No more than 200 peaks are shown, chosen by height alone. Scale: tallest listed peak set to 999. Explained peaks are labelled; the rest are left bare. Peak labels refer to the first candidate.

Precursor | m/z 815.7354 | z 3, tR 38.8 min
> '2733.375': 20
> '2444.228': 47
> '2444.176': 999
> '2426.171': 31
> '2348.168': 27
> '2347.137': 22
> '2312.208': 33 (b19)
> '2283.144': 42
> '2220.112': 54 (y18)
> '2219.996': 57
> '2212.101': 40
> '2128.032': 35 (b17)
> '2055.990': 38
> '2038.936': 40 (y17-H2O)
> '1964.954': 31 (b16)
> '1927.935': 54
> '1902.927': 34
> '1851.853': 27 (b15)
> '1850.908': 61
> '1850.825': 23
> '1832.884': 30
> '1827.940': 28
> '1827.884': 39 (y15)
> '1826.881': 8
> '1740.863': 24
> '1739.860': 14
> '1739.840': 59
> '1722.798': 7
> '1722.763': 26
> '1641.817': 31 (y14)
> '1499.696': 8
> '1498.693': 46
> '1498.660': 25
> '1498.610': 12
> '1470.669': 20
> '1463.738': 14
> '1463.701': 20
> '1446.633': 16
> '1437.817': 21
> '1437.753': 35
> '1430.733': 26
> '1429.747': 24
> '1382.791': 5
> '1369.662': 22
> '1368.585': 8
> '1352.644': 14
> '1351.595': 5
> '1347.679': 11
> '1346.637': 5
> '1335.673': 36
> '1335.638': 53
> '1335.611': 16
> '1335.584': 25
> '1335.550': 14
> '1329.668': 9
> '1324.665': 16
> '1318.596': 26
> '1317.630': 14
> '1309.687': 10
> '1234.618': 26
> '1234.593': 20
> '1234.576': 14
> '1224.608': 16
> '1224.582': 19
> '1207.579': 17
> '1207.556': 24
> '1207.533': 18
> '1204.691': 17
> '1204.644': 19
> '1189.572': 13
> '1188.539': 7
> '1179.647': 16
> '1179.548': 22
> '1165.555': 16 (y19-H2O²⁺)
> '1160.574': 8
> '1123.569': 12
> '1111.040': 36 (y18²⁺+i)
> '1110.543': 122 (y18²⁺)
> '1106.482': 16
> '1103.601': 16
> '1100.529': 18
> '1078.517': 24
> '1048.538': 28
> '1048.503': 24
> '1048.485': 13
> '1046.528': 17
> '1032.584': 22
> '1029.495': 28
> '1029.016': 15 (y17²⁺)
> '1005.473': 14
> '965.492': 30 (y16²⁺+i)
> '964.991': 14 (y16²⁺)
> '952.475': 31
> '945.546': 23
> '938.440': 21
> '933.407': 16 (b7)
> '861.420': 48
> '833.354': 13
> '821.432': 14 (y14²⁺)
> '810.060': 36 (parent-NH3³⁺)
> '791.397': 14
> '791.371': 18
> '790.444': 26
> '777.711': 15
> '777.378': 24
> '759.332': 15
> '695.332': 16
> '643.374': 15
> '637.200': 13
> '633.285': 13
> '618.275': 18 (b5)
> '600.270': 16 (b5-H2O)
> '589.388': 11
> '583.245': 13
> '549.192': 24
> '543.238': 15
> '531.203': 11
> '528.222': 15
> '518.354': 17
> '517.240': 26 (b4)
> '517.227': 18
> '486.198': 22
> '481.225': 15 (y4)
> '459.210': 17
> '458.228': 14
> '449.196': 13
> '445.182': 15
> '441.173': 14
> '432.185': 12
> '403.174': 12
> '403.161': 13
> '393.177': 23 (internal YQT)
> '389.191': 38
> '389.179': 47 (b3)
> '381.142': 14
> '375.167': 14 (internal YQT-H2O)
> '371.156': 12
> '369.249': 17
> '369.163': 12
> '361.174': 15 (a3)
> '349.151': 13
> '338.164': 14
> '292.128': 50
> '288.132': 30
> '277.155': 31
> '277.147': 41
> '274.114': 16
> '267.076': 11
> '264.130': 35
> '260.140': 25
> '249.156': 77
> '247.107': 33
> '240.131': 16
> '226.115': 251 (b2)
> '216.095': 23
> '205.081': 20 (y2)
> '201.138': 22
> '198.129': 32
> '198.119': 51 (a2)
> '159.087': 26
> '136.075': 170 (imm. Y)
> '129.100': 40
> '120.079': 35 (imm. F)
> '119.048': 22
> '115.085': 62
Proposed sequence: PQYQTWEEFSRAAEKLYLAD [0.99]
Modified residues: none
Elemental formula: C112H161N27O35
Calculated mass: 2444.1648 Da
Mass error: +8.0 ppm
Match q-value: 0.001
Measured neutral mass: 2444.184 Da

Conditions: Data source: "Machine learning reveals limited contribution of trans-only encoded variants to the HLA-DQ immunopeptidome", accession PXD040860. The sample was prepared from Homo sapiens. Sample conditions: run type: fraction series; strain: IHW09013; material: HLA-homozygous B lymphoblastoid cells; medium: RPMI with 15% fetal bovine serum and sodium pyruvate; extract: HLA-DQ-bound peptides (SPVL3 antibody affinity eluate); fraction: RP-HPLC fraction 28. Data were acquired on peptides that had not been treated with a protease. Recorded on TripleTOF 5600.